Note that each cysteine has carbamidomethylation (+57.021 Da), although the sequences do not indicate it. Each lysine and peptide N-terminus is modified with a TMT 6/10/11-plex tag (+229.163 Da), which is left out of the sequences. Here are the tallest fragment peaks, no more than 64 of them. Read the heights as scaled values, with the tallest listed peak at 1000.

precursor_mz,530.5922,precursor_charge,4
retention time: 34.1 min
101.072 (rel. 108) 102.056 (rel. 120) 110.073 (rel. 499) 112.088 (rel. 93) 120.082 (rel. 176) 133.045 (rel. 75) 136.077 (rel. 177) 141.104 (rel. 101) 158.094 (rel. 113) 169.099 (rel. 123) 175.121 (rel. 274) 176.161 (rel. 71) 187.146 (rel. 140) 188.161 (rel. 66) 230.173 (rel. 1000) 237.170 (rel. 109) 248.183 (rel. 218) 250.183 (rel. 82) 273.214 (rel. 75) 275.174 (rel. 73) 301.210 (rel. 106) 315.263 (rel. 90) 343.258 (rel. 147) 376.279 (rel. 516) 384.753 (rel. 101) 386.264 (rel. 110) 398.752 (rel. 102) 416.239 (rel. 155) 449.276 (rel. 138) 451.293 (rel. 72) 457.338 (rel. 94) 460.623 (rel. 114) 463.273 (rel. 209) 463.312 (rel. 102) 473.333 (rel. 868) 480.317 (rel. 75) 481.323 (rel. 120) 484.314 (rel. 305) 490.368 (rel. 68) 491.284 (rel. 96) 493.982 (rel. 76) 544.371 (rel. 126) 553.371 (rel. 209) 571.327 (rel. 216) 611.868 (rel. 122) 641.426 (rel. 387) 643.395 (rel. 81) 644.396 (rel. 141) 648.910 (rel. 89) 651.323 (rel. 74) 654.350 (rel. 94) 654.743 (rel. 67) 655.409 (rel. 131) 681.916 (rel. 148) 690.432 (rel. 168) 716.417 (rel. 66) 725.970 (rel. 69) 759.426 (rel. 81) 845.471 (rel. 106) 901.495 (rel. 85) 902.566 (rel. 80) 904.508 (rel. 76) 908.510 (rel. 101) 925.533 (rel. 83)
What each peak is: 376.279 y1 | 473.333 y2 | 237.170 y2++ | 544.371 y3 | 641.426 y4 | 343.258 b1 | 250.183 b2++ | 398.752 b5++ | 925.533 b6 | 463.273 b6++ | 690.432 b8++ | 460.623 b8+++ | 553.371 b3-NH3 | 908.510 b6-NH3 | 681.916 b8-NH3++ | 315.263 a1 | 102.056 immonium E | 112.088 immonium R-NH3 | 230.173 whole tag
Top hit: IRAPEEPKVPAPK 99%
Mods: only the fixed ones
Calculated mass: 2118.3133 Da
Precursor error: +12.4 ppm
Share of listed intensity explained: 46%
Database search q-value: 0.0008
From protein: Titin (Ttn, A2ASS6)
Protein positions: 11417-11429

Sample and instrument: Skin proteins extracted, FASP trypsin digestion, TMT 10-plex labelling, basic pH reversed-phase stage-tip fractionation into 12 fractions, LC-MS/MS on Q Exactive. Sample conditions: organism: Mus musculus; material: skin; treatment: vehicle (propylene glycol, ethanol, water); time: 1 week; fraction: 4. Digestion of the proteins employed trypsin. MS/MS on Q Exactive, fragmentation by HCD.